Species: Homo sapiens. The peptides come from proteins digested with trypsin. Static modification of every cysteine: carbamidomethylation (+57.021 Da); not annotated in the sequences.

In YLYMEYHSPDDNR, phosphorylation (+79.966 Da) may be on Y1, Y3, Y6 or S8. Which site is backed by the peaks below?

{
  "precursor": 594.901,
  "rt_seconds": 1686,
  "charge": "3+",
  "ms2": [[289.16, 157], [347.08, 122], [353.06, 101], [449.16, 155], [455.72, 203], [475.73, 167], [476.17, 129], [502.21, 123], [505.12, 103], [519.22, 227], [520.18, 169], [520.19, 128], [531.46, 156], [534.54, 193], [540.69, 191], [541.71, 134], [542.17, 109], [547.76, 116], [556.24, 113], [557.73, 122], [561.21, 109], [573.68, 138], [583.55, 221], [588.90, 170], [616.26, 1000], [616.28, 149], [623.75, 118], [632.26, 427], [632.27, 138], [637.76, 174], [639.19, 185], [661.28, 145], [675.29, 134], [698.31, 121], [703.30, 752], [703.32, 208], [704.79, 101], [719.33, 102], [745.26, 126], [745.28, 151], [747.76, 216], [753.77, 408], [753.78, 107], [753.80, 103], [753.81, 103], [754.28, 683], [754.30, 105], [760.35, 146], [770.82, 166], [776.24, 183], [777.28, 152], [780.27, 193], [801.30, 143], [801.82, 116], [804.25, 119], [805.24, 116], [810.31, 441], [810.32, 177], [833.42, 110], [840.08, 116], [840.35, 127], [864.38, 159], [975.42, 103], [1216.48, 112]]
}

Site assignment: Y3 (YLY[+79.9663]MEYHSPDDNR). Y3, not Y1, is consistent with y11++ at 753.77 and y12++ at 810.32. The ions b3+ at 520.18, y10++ at 632.26 and b5+ at 780.27 fit Y3 and not Y6. The evidence from y10++ at 632.26, y6+ at 703.30 and b5+ at 780.27 fits Y3 and not S8.

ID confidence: 98%
Marked peaks:
289.16: y2+
502.21: y8++
519.22: y4+
520.18: b3+
540.69: b7++
557.73: y9-H2O++
561.21: int MEYH
588.90: precursor-H2O+++
616.26: y5+
623.75: y10-NH3++
632.26: y10++
703.30: y6+
745.26: y11-NH3++
747.76: b11++
753.77: y11++
780.27: b5+
801.30: y12-H2O++
801.82: y12-NH3++
810.32: y12++
840.35: y7+